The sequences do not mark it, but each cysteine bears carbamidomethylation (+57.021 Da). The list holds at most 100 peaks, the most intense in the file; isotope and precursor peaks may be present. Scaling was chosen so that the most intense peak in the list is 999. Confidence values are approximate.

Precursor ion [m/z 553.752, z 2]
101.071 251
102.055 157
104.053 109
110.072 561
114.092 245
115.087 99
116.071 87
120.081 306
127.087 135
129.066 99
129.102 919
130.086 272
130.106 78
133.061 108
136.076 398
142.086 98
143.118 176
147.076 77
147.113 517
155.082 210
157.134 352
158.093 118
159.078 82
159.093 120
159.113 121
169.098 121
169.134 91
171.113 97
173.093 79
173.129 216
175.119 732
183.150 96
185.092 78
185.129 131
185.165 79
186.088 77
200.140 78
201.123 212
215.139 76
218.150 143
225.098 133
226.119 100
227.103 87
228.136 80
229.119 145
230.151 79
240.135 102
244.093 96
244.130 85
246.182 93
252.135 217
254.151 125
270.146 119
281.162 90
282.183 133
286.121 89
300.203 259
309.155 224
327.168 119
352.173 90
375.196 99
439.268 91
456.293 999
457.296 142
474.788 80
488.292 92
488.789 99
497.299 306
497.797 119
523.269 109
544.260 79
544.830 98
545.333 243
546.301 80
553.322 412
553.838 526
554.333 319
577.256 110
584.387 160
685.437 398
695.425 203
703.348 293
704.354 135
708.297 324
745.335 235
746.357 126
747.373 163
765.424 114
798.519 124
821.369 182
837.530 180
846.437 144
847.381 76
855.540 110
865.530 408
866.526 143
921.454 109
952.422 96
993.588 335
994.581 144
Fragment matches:
175.119 → y1
375.196 → y3
577.256 → y5
708.297 → y6
821.369 → y7
952.422 → y8
155.082 → b2
286.121 → b3
158.093 → y1-NH3
127.087 → a2
102.055 → immonium E
104.053 → immonium M
Proposed peptides:
1. GPMIMSDAER - 85%
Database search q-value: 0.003 | Protein: plant cystathionine gamma-synthase (DPMN_106854, A0A9D4K5P1) | Observed mass: 1105.489 Da | Specificity: one end was not made by the enzyme

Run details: The sample originates from Dreissena rostriformis bugensis. Quagga mussels (Dreissena bugensis) were exposed for nine days to microplastic particles of polyamide, polyethylene terephthalate, polystyrene or polylactic acid, or to ground mussel shell as a natural particle control. Behaviour, antioxidant enzyme activity and the digestive gland proteome were compared between exposure groups. Experimental condition: material: digestive gland. Digestion enzyme: trypsin. These spectra were measured on Q Exactive HF-X.